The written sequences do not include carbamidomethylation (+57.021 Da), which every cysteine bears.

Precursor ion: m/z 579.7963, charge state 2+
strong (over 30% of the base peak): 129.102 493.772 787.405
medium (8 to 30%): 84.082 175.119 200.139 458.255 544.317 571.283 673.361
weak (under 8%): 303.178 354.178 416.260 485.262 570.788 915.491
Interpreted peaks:
ion	m/z
y1 +R	175.12
y2 +Q	303.18
y3 +L	416.26
y4 +Q	544.32
y5 +E	673.36
y6 +N	787.41
y7 +K	915.49
y7 2+	458.26
y8 2+ +A	493.77
y8-NH3 2+	485.26
b4-H2O	354.18
precursor-H2O 2+	570.79
precursor-NH3 2+	571.28
int AK	200.14
imm(K-NH3)	84.08
Suggested sequence: GDAKNEQLQR (prob. 99%)
Molecular formula: C46H79N17O18
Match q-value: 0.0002
Protein match: Threonine--tRNA ligase (thrS, Q88K27)
Species: Pseudomonas putida
Order taken from the database: G1-D2

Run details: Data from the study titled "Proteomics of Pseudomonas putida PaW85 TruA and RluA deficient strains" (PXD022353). The sample is from Pseudomonas putida KT2440. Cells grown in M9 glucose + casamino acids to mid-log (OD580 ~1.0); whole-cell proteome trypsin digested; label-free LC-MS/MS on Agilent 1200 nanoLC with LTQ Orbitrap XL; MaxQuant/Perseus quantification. The sample: strain: PaW85 (KT2440 isogenic); material: whole cells; genotype: truA deletion; medium: M9 glucose + casamino acids; time: mid-log phase. The protease here was trypsin. MS/MS acquired on LTQ Orbitrap XL.